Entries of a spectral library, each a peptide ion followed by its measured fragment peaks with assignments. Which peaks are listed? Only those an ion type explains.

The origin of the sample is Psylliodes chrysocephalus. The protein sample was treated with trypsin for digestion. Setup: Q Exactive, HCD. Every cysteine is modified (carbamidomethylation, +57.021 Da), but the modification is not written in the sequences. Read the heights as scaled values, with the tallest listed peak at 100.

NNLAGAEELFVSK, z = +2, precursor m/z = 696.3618
120.081 32 imm(F)
129.102 42 y1-18
147.113 10 y1
201.099 5 a2
212.067 21 b2-17
229.092 100 b2
234.145 17 y2
314.181 6 a3
325.150 14 b3-17
330.131 7 int(AEE)
333.213 9 y3
342.174 51 b3
396.186 5 b4-17
413.215 5 b4
480.283 13 y4
593.364 7 y5
722.405 5 y6
851.445 7 y7
922.480 6 y8
979.509 39 y9
1050.528 59 y10
Conf.: confident